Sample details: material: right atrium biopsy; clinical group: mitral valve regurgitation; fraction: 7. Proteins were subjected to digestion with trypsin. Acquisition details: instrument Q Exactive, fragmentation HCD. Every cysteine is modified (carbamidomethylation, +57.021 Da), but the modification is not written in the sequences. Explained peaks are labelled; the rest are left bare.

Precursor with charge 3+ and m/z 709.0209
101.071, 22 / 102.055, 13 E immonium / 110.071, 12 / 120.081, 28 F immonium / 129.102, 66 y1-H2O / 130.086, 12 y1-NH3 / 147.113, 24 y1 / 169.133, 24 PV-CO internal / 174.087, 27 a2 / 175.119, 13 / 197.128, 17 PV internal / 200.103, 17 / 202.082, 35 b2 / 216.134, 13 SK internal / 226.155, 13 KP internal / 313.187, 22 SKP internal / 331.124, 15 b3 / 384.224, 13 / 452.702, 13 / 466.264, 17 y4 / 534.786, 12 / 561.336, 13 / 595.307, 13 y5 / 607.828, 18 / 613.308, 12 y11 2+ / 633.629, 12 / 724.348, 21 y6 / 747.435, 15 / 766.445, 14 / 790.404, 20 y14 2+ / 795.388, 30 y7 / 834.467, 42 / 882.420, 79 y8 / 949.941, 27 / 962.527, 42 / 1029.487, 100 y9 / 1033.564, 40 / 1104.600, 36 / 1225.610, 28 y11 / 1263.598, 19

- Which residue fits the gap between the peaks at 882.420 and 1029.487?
  The observed gap, 147.067, agrees with the residue mass of phenylalanine (F), 147.068.

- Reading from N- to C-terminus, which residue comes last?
  Lysine (K).

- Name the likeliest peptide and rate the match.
  NSESKPKEPVFSAEEGYVK
Confidence: 99%

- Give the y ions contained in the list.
  y1, y4, y5, y6, y7, y8, y9, y11 and y14.